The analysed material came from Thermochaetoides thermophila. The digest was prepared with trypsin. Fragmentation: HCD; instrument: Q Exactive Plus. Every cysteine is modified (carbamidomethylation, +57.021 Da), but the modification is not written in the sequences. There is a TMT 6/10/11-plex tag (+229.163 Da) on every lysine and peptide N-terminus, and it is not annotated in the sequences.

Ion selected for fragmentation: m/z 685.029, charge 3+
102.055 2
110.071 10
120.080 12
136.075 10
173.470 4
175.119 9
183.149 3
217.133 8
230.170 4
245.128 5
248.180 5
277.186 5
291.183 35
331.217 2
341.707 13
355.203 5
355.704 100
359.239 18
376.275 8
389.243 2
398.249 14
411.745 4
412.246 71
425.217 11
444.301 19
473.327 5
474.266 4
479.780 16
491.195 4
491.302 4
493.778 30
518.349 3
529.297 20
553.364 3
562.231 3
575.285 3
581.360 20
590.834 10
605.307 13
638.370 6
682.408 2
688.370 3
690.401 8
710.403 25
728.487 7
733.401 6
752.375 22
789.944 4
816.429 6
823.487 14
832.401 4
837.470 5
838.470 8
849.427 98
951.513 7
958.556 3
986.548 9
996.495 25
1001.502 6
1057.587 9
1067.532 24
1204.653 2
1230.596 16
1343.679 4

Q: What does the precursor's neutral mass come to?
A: (m/z − 1.00728) × 3 = 2052.065 Da.

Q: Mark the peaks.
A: 102.055 -> imm. E, 110.071 -> imm. H, 120.080 -> imm. F, 136.075 -> imm. Y, 175.119 -> y1, 217.133 -> internal FP-28, 230.170 -> intact tag, 245.128 -> internal FP, 291.183 -> b3(2+), 331.217 -> b1, 355.704 -> b4(2+), 359.239 -> y3, 412.246 -> b5(2+), 425.217 -> y7(2+), 444.301 -> b2, 474.266 -> y4, 491.195 -> internal PFMD, 493.778 -> b6(2+), 529.297 -> b7(2+), 553.364 -> a3, 562.231 -> internal PFMDA, 581.360 -> b3, 605.307 -> y5, 682.408 -> a4, 710.403 -> b4, 752.375 -> y6, 823.487 -> b5, 832.401 -> y7-17, 849.427 -> y7, 958.556 -> a6, 986.548 -> b6, 996.495 -> y8, 1057.587 -> b7, 1067.532 -> y9, 1204.653 -> b8, 1230.596 -> y10, 1343.679 -> y11

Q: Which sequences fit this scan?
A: TLHELYAFPFMDALR (firm)

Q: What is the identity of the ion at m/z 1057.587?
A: It is b7 at m/z 1057.587: the first 7 residues (TLHELYA), charge 1+.

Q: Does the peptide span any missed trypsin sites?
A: Zero.

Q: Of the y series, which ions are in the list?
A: y1, y3, y4, y5, y6, y7, y8, y9, y10 and y11.

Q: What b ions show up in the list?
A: b1, b2, b3, b4, b5, b6, b7 and b8.